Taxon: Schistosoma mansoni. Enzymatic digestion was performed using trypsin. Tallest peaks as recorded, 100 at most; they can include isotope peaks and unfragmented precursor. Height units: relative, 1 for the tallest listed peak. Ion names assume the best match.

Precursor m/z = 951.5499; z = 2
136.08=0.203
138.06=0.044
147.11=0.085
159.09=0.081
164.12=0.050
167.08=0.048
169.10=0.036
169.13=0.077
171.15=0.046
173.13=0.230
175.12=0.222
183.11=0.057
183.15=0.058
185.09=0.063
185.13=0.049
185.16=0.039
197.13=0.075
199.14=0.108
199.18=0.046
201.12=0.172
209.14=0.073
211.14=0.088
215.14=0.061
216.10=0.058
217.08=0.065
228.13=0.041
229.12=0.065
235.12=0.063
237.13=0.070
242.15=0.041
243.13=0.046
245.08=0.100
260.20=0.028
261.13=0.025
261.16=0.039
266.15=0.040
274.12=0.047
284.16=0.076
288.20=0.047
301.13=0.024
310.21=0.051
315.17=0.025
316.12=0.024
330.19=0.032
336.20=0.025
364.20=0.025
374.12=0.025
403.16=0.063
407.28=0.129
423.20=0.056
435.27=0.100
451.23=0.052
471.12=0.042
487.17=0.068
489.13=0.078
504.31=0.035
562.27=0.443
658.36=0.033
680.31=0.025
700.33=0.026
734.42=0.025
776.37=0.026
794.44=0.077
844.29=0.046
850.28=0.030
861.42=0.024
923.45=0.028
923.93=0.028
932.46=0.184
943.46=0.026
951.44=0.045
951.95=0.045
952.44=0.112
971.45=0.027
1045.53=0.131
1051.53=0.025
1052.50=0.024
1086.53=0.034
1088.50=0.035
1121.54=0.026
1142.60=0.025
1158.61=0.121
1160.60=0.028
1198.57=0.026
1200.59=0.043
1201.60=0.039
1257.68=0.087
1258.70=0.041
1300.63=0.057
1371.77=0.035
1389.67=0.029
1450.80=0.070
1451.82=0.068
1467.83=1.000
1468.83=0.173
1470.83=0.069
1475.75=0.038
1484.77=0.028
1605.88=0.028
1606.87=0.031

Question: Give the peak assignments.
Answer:
m/z 175.12: y1+
m/z 562.27: y4+
m/z 776.37: y6+
m/z 932.46: y8+
m/z 1257.68: y11+
m/z 1467.83: y13+
m/z 734.42: y13++
m/z 199.14: b2+
m/z 435.27: b4+
m/z 1450.80: y13-NH3+
m/z 794.44: y14-NH3++
m/z 171.15: a2+
m/z 407.28: a4+
m/z 183.15: int(PL-CO)
m/z 209.14: int(VH-CO)
m/z 211.14: int(PL)
m/z 235.12: int(HP)
m/z 237.13: int(VH)
m/z 310.21: int(PLV)
m/z 336.20: int(VVH)
m/z 451.23: int(VVDH)
m/z 136.08: immonium Y
m/z 1258.70: y11+ M+1
m/z 1451.82: y13-NH3+ M+1
m/z 1468.83: y13+ M+1

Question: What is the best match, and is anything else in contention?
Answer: VVVHPLVLLGVVDHYSR (99%)

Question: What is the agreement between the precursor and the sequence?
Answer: The m/z calculates to 951.5516, so the error is -1.8 ppm.

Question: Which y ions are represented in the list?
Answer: y1, y4, y6, y8, y11 and y13.